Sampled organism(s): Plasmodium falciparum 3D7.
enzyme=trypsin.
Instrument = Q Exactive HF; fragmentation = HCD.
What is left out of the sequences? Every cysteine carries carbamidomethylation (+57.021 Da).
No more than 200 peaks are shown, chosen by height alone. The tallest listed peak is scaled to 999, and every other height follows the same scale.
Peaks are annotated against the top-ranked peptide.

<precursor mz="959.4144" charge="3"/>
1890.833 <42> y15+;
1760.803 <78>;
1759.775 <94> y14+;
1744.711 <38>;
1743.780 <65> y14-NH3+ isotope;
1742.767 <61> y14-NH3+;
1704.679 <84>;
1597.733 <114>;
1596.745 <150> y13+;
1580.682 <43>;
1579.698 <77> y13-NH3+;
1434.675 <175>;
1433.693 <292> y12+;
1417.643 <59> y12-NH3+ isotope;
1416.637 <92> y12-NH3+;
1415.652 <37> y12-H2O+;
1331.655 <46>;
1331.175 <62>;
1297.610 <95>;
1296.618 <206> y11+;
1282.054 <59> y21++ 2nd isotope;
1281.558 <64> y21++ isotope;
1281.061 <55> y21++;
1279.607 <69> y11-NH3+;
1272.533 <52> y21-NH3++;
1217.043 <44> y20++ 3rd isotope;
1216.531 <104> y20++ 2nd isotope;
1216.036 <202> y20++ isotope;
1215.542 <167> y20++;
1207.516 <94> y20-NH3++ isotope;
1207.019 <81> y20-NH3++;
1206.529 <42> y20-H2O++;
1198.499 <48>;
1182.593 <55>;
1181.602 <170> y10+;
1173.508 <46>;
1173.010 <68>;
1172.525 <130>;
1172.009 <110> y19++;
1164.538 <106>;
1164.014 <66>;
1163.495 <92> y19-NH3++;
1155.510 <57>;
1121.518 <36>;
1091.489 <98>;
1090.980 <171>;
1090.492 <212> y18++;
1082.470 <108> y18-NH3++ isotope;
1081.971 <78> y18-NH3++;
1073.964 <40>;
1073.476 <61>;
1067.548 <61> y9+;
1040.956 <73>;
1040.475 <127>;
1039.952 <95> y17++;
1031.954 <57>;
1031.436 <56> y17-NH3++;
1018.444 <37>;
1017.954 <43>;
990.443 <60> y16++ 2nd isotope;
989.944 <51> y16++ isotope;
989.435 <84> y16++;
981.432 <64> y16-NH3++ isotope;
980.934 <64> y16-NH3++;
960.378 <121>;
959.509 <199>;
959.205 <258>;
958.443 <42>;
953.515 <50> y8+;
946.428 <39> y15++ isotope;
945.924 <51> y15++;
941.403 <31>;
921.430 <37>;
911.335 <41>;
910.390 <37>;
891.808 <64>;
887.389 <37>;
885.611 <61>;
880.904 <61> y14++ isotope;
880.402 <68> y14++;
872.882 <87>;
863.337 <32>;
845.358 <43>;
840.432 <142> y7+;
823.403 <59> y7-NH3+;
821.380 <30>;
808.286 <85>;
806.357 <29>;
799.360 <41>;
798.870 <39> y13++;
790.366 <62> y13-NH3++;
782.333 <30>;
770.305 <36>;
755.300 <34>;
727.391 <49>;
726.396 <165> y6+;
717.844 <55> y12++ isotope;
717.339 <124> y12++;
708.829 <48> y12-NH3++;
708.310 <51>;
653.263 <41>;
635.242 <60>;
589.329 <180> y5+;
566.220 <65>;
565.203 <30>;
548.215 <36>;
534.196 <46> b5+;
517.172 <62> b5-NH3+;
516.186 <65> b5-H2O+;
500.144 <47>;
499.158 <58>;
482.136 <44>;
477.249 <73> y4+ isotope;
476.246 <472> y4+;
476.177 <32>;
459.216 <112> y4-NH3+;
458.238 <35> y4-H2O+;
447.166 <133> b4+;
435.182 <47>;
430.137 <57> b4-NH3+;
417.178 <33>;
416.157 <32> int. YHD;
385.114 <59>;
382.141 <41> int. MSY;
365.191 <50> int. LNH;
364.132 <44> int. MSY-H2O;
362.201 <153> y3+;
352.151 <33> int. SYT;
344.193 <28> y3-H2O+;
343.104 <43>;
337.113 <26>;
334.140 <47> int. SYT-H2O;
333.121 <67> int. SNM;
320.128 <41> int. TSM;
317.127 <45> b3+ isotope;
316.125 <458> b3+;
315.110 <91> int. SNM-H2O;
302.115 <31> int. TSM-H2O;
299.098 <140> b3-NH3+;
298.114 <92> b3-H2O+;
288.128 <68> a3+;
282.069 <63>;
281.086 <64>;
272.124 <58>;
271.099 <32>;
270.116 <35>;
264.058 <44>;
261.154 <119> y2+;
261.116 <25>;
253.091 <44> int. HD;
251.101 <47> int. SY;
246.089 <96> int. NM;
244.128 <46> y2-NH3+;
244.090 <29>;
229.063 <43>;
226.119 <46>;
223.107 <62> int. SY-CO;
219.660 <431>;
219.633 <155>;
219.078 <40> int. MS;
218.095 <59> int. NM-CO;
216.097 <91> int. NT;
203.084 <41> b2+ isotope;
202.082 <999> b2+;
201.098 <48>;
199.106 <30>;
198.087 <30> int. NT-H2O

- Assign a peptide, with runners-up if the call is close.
  NSNMSYTTSMYYHDNNLNHINTNK, 99%

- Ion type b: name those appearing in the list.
  b2, b3, b4 and b5.

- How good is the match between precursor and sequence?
  -2.6 ppm, based on a calculated m/z of 959.4169.

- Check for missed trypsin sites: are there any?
  Count: 0.

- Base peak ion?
  The ion observed at m/z 202.082 is b2+. It represents the first 2 residues (NS), charge 1+.